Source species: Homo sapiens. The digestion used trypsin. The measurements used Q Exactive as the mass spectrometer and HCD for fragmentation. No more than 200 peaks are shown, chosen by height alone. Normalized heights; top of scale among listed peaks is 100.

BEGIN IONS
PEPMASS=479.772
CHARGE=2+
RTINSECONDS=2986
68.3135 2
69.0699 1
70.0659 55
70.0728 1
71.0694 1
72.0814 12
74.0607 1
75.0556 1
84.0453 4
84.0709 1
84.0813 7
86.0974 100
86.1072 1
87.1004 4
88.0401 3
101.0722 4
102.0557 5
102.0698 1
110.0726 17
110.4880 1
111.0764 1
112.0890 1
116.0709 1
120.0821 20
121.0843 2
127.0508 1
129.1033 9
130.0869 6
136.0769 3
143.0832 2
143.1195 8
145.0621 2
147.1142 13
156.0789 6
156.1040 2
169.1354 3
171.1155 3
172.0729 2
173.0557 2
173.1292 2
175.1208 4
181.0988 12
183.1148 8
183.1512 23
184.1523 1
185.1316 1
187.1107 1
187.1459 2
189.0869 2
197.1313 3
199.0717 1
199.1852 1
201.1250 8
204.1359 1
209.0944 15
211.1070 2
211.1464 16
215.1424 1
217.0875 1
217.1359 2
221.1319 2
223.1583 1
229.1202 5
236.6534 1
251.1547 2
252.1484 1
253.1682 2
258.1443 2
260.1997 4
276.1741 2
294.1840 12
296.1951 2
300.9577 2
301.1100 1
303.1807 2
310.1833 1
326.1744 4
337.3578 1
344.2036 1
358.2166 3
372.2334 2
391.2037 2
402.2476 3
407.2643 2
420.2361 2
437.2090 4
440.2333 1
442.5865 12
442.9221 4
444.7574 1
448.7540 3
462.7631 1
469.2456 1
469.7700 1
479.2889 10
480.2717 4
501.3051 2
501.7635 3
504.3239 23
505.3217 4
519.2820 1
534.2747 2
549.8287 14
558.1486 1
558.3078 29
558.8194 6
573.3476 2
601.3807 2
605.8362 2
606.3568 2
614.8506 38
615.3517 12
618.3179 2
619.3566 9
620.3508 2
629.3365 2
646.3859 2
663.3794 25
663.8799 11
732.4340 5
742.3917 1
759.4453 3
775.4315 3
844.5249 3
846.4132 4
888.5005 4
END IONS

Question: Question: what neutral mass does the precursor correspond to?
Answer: Neutral mass: 957.529 Da; formula: (m/z − 1.00728) × 2.

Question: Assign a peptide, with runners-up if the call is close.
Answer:
- EPIDPLFK: very high, 99%

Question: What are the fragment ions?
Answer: immonium P at 70.0659, immonium P isotope at 71.0694, immonium E-H2O at 84.0453, immonium K-NH3 at 84.0813, immonium L/I at 86.0974, immonium L/I isotope at 87.1004, immonium D at 88.0401, a1 at 102.0557, immonium F at 120.0821, immonium F isotope at 121.0843, y1-H2O at 129.1033, y1-NH3 at 130.0869, y1 at 147.1142, b2-H2O at 209.0944, y2-H2O at 276.1741, y2 at 294.1840, y5²⁺ at 310.1833, int PID at 326.1744, int PLF at 358.2166, y3 at 407.2643, b4-H2O at 437.2090, y4 at 504.3239, y5 at 619.3566, y6 at 732.4340

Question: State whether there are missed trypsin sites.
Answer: The peptide contains none.

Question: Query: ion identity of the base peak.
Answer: Peak m/z 86.0974 -> immonium L/I: the immonium ion of leucine or isoleucine.

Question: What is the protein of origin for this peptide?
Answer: RANBP2-like and GRIP domain-containing protein 1 (RGPD1, P0DJD0), residues 615 to 622 (not unique: other genes encoding it, 6).